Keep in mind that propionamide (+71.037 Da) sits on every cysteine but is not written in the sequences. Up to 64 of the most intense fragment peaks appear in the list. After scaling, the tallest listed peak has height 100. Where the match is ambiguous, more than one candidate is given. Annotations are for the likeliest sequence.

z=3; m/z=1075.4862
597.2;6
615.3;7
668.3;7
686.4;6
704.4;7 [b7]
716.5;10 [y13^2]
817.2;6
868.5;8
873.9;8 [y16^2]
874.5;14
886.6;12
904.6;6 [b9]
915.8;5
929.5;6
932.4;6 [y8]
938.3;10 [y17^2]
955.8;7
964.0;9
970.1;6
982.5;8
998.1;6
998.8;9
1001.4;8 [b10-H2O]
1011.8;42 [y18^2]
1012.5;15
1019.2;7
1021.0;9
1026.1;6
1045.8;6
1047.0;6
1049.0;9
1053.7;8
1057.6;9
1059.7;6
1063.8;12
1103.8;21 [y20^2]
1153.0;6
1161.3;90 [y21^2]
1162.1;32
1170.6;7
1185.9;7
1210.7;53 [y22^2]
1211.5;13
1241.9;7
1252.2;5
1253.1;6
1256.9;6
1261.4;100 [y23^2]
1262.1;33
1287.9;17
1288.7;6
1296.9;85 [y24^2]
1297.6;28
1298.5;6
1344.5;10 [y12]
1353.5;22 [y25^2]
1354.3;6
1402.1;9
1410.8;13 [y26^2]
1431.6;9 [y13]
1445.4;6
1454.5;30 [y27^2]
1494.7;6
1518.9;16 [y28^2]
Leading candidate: STESDLATVDAIFQISDSPESVEEGEM[+15.9949]HGK (98%)
Mass error: +0.5 ppm
Explained intensity: 56%
Bond coverage: 15 of 29
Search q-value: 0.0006
Precursor neutral mass: 3223.437 Da
Order taken from the database: S1-T2, A11-I12, I15-D17, P19-V22, E23-K30

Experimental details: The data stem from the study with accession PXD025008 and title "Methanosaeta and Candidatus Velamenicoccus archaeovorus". Experimental condition: run type: fraction series; organism: Methanosaeta and Candidatus Velamenicoccus archaeovorus (enrichment culture); material: cells; medium: methanogenic medium with limonene as carbon source; fraction: gel slice 02. Digestion protease: trypsin. Note that the data were acquired on LTQ Orbitrap Velos with CID fragmentation. MS2 resolution: low (0.5 m/z tolerance).